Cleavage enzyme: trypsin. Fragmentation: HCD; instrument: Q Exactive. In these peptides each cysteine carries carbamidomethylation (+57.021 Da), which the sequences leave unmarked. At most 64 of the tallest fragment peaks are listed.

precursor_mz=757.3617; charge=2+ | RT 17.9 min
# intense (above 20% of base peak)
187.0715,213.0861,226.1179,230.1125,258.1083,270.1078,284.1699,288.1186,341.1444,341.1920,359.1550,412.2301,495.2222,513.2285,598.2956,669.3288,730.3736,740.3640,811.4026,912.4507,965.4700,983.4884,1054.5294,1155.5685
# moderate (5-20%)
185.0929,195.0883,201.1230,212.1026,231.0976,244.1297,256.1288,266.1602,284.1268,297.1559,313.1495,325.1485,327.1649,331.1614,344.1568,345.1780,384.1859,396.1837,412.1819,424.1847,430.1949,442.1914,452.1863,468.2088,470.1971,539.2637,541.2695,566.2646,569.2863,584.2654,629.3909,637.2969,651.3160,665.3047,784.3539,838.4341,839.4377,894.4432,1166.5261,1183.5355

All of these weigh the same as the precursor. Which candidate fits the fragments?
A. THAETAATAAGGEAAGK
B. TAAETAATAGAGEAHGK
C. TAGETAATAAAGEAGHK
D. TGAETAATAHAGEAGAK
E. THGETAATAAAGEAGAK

The answer is C.

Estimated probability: 0.90
Matched peaks: y2 at 284.1699 | y3 at 341.1920 | y4 at 412.2301 | y5 at 541.2695 | y6 at 598.2956 | y7 at 669.3288 | y8 at 740.3640 | y9 at 811.4026 | y10 at 912.4507 | y11 at 983.4884 | y12 at 1054.5294 | y13 at 1155.5685 | b3 at 230.1125 | b4 at 359.1550 | y2-H2O at 266.1602 | y7-H2O at 651.3160 | y10-H2O at 894.4432 | y11-H2O at 965.4700 | y13-H2O++ at 569.2863 | b3-H2O at 212.1026 | b4-H2O at 341.1444 | b5-H2O at 442.1914 | b6-H2O at 513.2285 | b7-H2O at 584.2654 | a4 at 331.1614 | int(GE) at 187.0715 | int(GH) at 195.0883 | int(ET-H2O) at 213.0861 | int(TAA-H2O) at 226.1179 | int(ET) at 231.0976 | int(TAA) at 244.1297 | int(AGE) at 258.1083 | int(GET-H2O) at 270.1078 | int(GET) at 288.1186 | int(TAAT) at 345.1780